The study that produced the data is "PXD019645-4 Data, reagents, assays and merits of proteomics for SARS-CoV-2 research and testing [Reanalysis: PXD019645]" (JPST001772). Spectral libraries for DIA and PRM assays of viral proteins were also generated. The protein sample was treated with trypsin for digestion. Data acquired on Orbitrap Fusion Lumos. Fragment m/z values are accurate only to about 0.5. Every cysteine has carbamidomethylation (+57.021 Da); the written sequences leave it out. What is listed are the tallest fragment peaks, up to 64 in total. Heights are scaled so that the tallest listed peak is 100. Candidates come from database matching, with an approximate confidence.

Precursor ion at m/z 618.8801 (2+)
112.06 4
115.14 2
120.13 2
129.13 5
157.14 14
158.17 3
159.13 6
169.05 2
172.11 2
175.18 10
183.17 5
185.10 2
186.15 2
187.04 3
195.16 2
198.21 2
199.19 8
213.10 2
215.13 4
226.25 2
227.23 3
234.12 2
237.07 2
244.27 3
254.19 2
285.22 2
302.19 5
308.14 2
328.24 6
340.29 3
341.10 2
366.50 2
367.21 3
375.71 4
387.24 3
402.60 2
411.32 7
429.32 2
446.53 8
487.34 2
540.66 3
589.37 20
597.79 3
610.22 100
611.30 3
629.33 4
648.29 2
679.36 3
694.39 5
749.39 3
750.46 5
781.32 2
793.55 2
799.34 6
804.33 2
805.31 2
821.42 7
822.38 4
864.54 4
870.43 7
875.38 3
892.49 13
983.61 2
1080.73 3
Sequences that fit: {"RPLAGLAAAALGR": 0.99}
Modified residues: none; Intensity explained: 59%; Cleavages seen: 10 of 12; Precursor neutral mass: 1235.746 Da; Order taken from the database: G5-L6, L11-G12
Labelled peaks: a(1) (129.13); y(1)-H2O (157.14); y(1) (175.18); y(2)-NH3 (215.13); a(2) (226.25); b(2)-NH3 (237.07); b(2) (254.19); y(3)-NH3 (328.24); b(3) (367.21); precursor-H2O²⁺ (610.22); y(7) (629.33); b(7) (679.36); b(8) (750.46); y(9) (799.34); b(9) (821.42); b(9) isotope (822.38); a(10) (864.54); y(10) (870.43); b(10)-NH3 (875.38); b(10) (892.49); y(12) (1080.73)